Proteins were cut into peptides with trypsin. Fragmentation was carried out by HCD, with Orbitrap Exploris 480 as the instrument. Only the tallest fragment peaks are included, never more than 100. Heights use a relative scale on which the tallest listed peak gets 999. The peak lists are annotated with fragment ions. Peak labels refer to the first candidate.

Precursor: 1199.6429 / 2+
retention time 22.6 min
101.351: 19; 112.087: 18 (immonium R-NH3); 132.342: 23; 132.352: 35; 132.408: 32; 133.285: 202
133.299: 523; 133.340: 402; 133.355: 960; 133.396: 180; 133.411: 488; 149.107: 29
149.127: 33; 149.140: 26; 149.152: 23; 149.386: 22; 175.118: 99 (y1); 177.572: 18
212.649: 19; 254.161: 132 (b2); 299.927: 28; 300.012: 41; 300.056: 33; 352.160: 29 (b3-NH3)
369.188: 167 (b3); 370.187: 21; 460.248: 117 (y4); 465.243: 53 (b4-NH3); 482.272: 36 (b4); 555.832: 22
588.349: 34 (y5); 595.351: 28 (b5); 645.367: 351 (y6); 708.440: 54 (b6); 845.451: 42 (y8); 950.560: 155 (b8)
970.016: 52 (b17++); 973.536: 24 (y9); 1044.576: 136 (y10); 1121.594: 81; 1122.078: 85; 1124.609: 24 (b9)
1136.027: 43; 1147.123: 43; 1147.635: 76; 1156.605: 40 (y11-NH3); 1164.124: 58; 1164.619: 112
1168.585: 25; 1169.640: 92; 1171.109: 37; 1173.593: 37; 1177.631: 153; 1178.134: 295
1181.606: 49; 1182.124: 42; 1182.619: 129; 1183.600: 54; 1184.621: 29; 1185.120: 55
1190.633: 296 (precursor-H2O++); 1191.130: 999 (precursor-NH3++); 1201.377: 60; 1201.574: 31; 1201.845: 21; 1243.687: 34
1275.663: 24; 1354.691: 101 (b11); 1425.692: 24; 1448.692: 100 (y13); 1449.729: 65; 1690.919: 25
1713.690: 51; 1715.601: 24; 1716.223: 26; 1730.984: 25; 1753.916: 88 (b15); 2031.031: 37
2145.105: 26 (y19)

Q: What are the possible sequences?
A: PRDIIILEC[Propionamide]TEAKAEGKPTSR - very likely, 90%

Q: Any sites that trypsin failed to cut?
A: The peptide has 2, after R2 and K13.